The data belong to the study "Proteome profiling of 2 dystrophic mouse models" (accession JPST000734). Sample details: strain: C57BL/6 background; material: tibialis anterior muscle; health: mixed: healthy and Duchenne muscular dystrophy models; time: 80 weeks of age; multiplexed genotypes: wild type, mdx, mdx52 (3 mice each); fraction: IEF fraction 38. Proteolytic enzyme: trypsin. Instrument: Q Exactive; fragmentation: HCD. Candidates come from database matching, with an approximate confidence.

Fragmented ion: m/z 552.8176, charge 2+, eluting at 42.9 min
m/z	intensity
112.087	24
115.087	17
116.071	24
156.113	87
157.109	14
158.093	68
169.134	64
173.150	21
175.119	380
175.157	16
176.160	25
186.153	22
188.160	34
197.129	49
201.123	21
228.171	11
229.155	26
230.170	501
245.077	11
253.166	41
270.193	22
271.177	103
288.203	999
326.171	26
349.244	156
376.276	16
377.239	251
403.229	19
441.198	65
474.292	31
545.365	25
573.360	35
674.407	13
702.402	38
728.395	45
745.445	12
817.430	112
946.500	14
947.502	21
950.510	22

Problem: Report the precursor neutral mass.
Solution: Neutral mass: 1103.621 Da; formula: (m/z − 1.00728) × 2.

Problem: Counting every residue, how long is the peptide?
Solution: 7 residues in total.

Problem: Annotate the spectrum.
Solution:
* 112.09 = imm(R-NH3)
* 157.11 = y1-H2O+
* 158.09 = y1-NH3+
* 169.13 = internal PV-CO
* 175.12 = y1+
* 197.13 = internal PV
* 230.17 = tag ion
* 245.08 = internal ED
* 270.19 = y2-H2O+
* 271.18 = y2-NH3+
* 288.20 = y2+
* 326.17 = internal PVE
* 349.24 = a1+
* 377.24 = b1+
* 403.23 = y3+
* 441.20 = internal PVED
* 474.29 = b2+
* 545.37 = a3+
* 573.36 = b3+
* 674.41 = a4+
* 702.40 = b4+
* 728.40 = y6+
* 817.43 = b5+

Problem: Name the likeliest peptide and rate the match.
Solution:
1) (tmt)-FPVEDIR	very high

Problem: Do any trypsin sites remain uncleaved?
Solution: Count: 0.

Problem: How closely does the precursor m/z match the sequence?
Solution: The calculated m/z equals 552.8162; accordingly, the error equals +2.6 ppm.

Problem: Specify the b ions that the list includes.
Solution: b1, b2, b3, b4 and b5.